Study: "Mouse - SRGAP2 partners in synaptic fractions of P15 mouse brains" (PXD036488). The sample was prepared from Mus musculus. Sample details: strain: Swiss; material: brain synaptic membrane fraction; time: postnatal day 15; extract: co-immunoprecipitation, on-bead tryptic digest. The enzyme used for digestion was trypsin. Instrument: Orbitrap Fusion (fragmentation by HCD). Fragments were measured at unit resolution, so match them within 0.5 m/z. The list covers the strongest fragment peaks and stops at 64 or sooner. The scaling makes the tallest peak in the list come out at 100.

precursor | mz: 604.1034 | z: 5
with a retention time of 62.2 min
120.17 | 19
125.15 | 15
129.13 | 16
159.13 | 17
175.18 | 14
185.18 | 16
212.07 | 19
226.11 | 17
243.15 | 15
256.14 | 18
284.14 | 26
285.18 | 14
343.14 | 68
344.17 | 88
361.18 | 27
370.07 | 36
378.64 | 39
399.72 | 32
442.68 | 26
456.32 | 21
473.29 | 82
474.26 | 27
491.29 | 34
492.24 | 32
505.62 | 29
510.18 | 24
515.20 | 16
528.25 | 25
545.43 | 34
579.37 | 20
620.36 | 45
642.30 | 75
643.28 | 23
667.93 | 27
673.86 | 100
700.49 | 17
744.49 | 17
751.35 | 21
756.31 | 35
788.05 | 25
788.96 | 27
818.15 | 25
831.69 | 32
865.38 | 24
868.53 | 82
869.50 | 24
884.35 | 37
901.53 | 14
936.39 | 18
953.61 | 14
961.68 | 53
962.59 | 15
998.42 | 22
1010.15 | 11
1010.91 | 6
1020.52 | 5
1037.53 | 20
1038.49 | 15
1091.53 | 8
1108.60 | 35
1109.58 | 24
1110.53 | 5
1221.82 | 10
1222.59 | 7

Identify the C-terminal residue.
Lysine, written K.

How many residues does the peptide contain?
25 residues.

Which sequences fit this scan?
ERELNNQNPWTFEHIATANMFGIRK
P(correct): 0.99

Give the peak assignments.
{"120.17": "imm F", "129.13": "y1-H2O", "159.13": "imm W", "378.64": "b6++", "442.68": "b7++", "456.32": "y4-NH3", "473.29": "y4", "474.26": "y4 M+1", "528.25": "b4", "579.37": "y15+++", "620.36": "y5", "642.30": "b5", "643.28": "b5 M+1", "673.86": "y17+++", "744.49": "y13++", "751.35": "y6", "756.31": "b6", "818.15": "y14++", "865.38": "y7", "868.53": "y15++", "884.35": "b7", "936.39": "y8", "961.68": "y16++", "998.42": "b8", "1010.15": "y17++", "1020.52": "y9-NH3", "1037.53": "y9", "1038.49": "y9 M+1", "1091.53": "y10-NH3", "1108.60": "y10", "1109.58": "y10 M+1"}

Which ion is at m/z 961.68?
The peak at m/z 961.68 is y16++: the last 16 residues (WTFEHIATANMFGIRK), charge 2+.